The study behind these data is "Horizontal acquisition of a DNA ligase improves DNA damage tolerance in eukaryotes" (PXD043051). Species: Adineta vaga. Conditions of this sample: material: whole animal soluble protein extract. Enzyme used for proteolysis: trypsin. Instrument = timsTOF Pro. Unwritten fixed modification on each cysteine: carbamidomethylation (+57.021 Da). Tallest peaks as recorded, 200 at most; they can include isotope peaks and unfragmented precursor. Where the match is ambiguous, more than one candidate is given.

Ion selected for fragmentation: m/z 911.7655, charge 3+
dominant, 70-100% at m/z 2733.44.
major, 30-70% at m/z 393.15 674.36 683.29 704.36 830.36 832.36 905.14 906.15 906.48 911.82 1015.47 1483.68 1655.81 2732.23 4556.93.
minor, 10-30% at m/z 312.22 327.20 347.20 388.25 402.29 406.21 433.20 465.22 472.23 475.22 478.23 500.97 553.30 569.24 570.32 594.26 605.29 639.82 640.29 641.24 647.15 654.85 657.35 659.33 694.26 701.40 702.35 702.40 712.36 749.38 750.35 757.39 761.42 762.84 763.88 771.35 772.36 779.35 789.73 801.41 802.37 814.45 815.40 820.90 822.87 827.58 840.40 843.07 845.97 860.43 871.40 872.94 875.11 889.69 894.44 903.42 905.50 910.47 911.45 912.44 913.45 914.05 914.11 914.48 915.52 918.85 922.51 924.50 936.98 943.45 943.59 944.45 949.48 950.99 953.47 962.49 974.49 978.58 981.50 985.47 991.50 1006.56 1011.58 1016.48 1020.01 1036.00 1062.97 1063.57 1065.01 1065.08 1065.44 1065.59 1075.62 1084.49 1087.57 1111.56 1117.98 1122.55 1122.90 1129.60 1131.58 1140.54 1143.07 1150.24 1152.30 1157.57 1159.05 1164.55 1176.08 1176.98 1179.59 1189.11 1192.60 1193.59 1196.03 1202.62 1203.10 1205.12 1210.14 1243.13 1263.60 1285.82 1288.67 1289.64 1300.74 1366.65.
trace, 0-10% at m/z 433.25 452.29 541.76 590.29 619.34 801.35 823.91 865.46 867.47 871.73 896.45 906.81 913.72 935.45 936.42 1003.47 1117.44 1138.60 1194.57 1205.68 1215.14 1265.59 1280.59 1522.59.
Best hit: DYNVLVM[+15.9949]DLLGPSLEDLFNFCSR
Conf.: fairly high
Theoretical neutral mass: 2732.2826 Da | Mass error: -2.9 ppm | Intensity explained: 15% | Backbone bonds with an ion: 9 of 22 | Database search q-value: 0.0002
Peak labels: 393.15: b3; 472.23: y7++; 569.24: y4; 594.26: y9++; 605.29: b5; 683.29: y5; 704.36: b6; 762.84: y13-NH3++; 771.35: y13++; 830.36: y6; 943.45: y7; 944.45: y7 isotope; 1015.47: y17++; 1065.01: y18++; 1192.60: b10